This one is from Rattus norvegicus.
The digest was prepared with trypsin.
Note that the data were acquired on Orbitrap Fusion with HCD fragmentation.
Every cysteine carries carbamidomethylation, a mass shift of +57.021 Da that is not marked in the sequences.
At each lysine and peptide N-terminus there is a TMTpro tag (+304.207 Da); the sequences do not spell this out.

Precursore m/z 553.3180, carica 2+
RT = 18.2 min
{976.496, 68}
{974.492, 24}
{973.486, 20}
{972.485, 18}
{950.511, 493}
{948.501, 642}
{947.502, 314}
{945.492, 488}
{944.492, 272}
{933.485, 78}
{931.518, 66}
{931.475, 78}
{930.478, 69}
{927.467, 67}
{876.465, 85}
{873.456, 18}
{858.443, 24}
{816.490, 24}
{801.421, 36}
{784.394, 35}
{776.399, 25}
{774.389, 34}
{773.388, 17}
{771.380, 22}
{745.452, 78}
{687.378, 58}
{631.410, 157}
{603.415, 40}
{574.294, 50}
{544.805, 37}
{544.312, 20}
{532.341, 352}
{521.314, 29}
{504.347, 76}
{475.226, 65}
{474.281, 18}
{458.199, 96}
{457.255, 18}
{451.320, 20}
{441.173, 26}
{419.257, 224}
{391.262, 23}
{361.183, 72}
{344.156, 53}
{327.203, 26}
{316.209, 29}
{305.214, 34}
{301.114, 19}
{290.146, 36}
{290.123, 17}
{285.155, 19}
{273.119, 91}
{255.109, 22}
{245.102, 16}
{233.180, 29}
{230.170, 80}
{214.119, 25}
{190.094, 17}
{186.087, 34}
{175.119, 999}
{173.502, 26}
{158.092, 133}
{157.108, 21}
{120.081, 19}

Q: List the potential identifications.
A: NLVNADR
Est. probability: 0.99

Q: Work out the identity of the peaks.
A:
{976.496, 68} ?
{974.492, 24} ?
{973.486, 20} ?
{972.485, 18} ?
{950.511, 493} ?
{948.501, 642} ?
{947.502, 314} ?
{945.492, 488} ?
{944.492, 272} ?
{933.485, 78} ?
{931.518, 66} b6
{931.475, 78} ?
{930.478, 69} ?
{927.467, 67} ?
{876.465, 85} ?
{873.456, 18} ?
{858.443, 24} ?
{816.490, 24} b5
{801.421, 36} ?
{784.394, 35} ?
{776.399, 25} ?
{774.389, 34} ?
{773.388, 17} ?
{771.380, 22} ?
{745.452, 78} b4
{687.378, 58} y6
{631.410, 157} b3
{603.415, 40} a3
{574.294, 50} y5
{544.805, 37} parent-NH3++
{544.312, 20} parent-H2O++
{532.341, 352} b2
{521.314, 29} ?
{504.347, 76} a2
{475.226, 65} y4
{474.281, 18} ?
{458.199, 96} y4-NH3
{457.255, 18} ?
{451.320, 20} ?
{441.173, 26} ?
{419.257, 224} b1
{391.262, 23} a1
{361.183, 72} y3
{344.156, 53} y3-NH3
{327.203, 26} internal LVN
{316.209, 29} ?
{305.214, 34} intact tag
{301.114, 19} internal NAD
{290.146, 36} y2
{290.123, 17} ?
{285.155, 19} internal VNA
{273.119, 91} y2-NH3
{255.109, 22} ?
{245.102, 16} ?
{233.180, 29} ?
{230.170, 80} ?
{214.119, 25} internal VN
{190.094, 17} ?
{186.087, 34} internal NA
{175.119, 999} y1
{173.502, 26} ?
{158.092, 133} y1-NH3
{157.108, 21} y1-H2O
{120.081, 19} ?

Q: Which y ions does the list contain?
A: y1, y2, y3, y4, y5 and y6.

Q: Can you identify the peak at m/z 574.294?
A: Peak at m/z 574.294, assigned y5: the last 5 residues (VNADR), charge 1+.

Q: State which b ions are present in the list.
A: b1, b2, b3, b4, b5 and b6.